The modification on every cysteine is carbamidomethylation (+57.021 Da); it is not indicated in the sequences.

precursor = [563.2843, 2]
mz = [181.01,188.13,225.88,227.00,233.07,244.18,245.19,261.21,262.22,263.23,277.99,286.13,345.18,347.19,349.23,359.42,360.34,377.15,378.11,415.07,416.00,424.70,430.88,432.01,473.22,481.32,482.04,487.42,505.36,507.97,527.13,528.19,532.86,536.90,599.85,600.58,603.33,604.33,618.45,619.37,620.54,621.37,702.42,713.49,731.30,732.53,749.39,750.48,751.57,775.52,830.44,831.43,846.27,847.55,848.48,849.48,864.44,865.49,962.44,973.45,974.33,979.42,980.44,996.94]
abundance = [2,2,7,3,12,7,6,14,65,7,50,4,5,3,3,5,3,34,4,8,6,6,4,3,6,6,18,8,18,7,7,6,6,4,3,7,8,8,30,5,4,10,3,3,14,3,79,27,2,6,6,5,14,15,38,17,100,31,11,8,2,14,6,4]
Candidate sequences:
  YNVMLKDDK | very strong
Modifications: none
Chemical formula: C49H80N12O16S
Mass error: +0.4 ppm
Intensity explained: 74%
Bonds covered: 7 of 8
Protein match: UvrABC system protein C (uvrC, P14951)
Location: 89-97
Measured neutral mass: 1124.554 Da
Order not fixed by the main ion series: K6-D7
Matched peaks: b7 = 864.44 | y6 = 749.39 | y2 = 262.22 | b2 = 277.99 | y7 = 848.48 | y3 or b3 = 377.15 | b7 13C = 865.49 | y5 = 618.45 | y6 13C = 750.48 | y4 = 505.36 | y8++ = 482.04 | y7 13C = 849.48 | b6-H2O or y6-H2O = 731.30 | b2-NH3 = 261.21 | b8 = 979.42 | y8 or b8-NH3 = 962.44 | b5 = 621.37 | b5-NH3 = 604.33 | b5-H2O = 603.33 | b8 13C = 980.44 | y7-H2O = 830.44 | y7++ = 424.70 | y5 13C = 619.37 | a3 = 349.23

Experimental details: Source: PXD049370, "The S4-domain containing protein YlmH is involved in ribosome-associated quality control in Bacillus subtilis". The sample analysed here came from Bacillus subtilis subsp. subtilis str. 168. FLAG-tagged protein pulled down with anti-FLAG M2 beads from LB-grown cells, SDS-PAGE, in-gel trypsin digestion, C18 cleanup; Easy-nLC 1200, 50 cm C18 column, 60 min gradient, Q Exactive Plus, HCD, label-free. Recorded for this sample: strain: 168; material: cells; medium: LB; extract: anti-FLAG affinity pull-down, in-gel tryptic digest. Digest: trypsin. Mass spectrometer used: Q Exactive Plus. The fragment scans are low resolution (about ±0.5 m/z).